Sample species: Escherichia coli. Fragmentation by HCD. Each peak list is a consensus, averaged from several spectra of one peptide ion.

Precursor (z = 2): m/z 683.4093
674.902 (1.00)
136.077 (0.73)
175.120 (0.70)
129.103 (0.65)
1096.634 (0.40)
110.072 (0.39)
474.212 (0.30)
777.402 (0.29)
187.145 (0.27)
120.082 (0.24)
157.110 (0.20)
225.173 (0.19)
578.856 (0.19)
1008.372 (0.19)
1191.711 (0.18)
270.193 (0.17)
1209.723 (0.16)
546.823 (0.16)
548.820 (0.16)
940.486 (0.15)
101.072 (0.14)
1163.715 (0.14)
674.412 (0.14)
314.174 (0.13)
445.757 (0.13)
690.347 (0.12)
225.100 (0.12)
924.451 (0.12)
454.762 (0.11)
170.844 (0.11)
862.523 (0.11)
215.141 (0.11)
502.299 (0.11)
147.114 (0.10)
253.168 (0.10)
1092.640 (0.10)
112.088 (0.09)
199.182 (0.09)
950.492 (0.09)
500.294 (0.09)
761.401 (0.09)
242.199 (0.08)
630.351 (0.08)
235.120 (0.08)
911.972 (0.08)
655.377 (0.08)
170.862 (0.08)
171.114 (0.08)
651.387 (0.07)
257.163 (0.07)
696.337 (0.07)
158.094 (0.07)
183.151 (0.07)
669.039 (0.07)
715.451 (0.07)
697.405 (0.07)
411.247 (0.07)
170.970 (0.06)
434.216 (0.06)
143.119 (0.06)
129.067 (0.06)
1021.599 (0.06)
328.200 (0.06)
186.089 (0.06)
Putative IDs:
1) RLPHFAVSIAVR (confidence 99%)
Modifications: none; Molecular formula: C63H104N20O14; Share of listed intensity explained: 52%
Labelled peaks: imm(H) = 110.072 | imm(R-NH3) = 112.088 | imm(F) = 120.082 | int(AV-CO) = 143.119 | y1-H2O = 157.110 | y1-NH3 = 158.094 | int(AV) = 171.114 | y1 = 175.120 | int(PH) = 235.120 | a2 = 242.199 | b2-NH3 = 253.168 | y2-NH3 = 257.163 | b2 = 270.193 | y3-NH3 = 328.200 | b7++ = 411.247 | b8-H2O++ = 445.757 | b8++ = 454.762 | y9++ = 500.294 | b9-H2O++ = 502.299 | b10++ = 546.823 | y10++ = 548.820 | prec-H2O++ = 674.412 | prec-NH3++ = 674.902 | y7 = 715.451 | y8 = 862.523 | b9 = 1021.599 | b10 = 1092.640 | y10 = 1096.634 | a11 = 1163.715 | b11 = 1191.711 | y11 = 1209.723